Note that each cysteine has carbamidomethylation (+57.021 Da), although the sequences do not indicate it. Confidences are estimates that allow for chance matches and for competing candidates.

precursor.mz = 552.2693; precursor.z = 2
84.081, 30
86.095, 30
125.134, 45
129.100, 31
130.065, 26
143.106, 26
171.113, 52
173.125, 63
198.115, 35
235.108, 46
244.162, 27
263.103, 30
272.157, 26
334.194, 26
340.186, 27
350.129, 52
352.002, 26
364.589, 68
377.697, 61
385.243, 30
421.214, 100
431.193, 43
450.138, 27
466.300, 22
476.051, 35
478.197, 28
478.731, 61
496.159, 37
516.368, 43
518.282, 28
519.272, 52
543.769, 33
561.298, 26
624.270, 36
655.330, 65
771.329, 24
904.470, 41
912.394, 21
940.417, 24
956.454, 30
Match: FDSVHGQWK (99%)
Calculated monoisotopic mass: 1102.5196 Da
Explained intensity: 39%
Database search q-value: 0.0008
Order not shown by the fragments: G6-Q7, W8-K9
Labelled peaks: imm. K-NH3 = 84.081, y1-H2O = 129.100, a2 = 235.108, b2 = 263.103, b3 = 350.129, y6 2+ = 377.697, y7 2+ = 421.214, b4-H2O = 431.193, y8 2+ = 478.731, y4 = 518.282, y5 = 655.330, b7 = 771.329, y8 = 956.454

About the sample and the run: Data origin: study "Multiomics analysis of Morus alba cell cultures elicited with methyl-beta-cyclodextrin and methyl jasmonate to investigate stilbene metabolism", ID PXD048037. Biological source: Morus alba. Experimental condition: material: suspension culture cells; extract: total protein, phenol extraction, tryptic digest; time: 24 h. Proteins were digested with trypsin. The spectra come from 6550 iFunnel Q-TOF LC/MS, and fragmentation was by CID.